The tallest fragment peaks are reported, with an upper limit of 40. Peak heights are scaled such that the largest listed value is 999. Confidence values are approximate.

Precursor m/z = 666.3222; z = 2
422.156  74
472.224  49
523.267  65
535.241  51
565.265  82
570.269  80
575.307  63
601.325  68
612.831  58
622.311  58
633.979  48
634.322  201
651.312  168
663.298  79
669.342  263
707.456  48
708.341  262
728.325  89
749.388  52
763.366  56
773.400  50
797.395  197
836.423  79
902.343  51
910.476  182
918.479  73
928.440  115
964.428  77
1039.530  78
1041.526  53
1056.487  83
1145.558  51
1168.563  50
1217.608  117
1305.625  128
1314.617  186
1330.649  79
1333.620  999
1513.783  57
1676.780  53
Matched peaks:
- b3, 422.156
- y5-H2O, 523.267
- b4, 535.241
- b5, 663.298
- y6, 669.342
- y7, 797.395
- y8, 910.476
- y9, 1039.530
- y10, 1168.563
Candidates, best first:
  YEELQQTAGRH (99%)
Precursor mass error: +2.5 ppm
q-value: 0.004
Organism: Homo sapiens
Observed mass: 1330.630 Da
Termini: one end was not made by the enzyme

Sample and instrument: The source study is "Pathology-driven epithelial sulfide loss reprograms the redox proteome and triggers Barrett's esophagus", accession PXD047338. The sample was obtained from Homo sapiens. Experimental condition: material: esophageal biopsy. Cleaved with trypsin. The spectra were recorded on timsTOF Pro 2.